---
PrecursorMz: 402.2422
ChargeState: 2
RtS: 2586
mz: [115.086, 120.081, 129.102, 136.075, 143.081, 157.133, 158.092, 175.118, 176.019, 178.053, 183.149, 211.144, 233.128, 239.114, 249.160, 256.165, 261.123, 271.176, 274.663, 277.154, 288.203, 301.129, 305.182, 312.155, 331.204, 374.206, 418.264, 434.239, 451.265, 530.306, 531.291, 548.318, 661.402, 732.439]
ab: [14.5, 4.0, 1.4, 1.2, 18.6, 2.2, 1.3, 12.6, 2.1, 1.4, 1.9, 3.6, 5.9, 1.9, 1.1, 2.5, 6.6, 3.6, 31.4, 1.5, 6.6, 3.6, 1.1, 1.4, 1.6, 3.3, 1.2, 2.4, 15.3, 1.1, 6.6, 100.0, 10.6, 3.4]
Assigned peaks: 175.118 y(1) +R, 288.203 y(2) +L, 451.265 y(3) +Y, 548.318 y(4) +P, 274.663 y(4)^2, 661.402 y(5) +L, 331.204 y(5)^2, 732.439 y(6) +A, 143.081 b(2) +AA, 256.165 b(3) +L, 158.092 y(1)-NH3, 271.176 y(2)-NH3, 434.239 y(3)-NH3, 530.306 y(4)-H2O, 531.291 y(4)-NH3, 115.086 a(2), 183.149 int. LP-CO, 211.144 int. LP, 233.128 int. PY-CO, 249.160 int. YL-CO, 261.123 int. PY, 277.154 int. YL, 374.206 int. LPY, 136.075 imm. Y
Leading candidate: AALPYLR (near certain, 99%)
Monoisotopic mass: 802.4701 Da
Intensity explained: 93%
Bond coverage: 6 of 6
Precursor neutral mass: 802.470 Da
Residues the ladder does not order: none

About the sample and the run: Conditions of this sample: organism: Brassica napus; material: rapeseed protein isolate; extract: alkaline extraction, acid precipitation, soluble at pH 7.2, ultrafiltration 3 kDa. Proteins were cut into peptides with trypsin. Instrument: Orbitrap Exploris 480, HCD.